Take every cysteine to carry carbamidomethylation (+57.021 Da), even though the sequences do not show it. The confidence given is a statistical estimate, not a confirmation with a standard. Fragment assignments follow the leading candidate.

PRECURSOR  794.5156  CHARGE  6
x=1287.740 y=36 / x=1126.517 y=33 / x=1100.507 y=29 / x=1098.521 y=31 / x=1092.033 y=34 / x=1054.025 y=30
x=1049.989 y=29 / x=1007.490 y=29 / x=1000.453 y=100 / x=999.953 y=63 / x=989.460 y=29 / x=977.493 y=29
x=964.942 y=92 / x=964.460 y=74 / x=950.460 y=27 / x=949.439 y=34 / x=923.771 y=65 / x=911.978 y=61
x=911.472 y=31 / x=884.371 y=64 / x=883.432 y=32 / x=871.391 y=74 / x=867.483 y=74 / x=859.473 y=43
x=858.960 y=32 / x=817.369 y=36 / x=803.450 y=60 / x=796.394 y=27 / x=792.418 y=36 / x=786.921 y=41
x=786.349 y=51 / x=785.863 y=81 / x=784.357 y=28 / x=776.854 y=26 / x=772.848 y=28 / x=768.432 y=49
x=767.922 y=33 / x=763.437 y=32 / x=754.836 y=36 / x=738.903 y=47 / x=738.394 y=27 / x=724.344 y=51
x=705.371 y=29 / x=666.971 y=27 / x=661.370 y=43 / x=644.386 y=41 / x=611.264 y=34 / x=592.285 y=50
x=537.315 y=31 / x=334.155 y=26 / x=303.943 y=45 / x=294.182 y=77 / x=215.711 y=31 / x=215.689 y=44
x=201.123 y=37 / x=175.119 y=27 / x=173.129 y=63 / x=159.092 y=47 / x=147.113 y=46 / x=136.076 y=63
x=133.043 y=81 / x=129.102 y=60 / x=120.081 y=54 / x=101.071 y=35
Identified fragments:
y1 +R	175.119
y15++	964.942
y16++ +A	1000.453
y17++ +V	1049.989
y18++ +T	1100.507
b5	611.264
b6 +L	724.344
b7 +C	884.371
b9 +IE	1126.517
Imm-Q	101.071
Imm-F	120.081
Imm-C(cam)	133.043
Imm-W	159.092
Match: NHIMDLCIECQANQASATSEECTVAWGVCN[Deamidated]HAFHFHCISR
Confidence: 30%
Other candidates: NHIMDLCIECQANQASATSEECTVAWGVCNHAFHFHCISR via the M+1 peak - 10%; other - 60%
Observed mass: 4761.050 Da

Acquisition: Derived from Mus musculus. The sample: genotype: wild type; health: healthy. Peptides were produced with trypsin as the protease. Mass spectrometer Q Exactive HF-X, fragmentation HCD.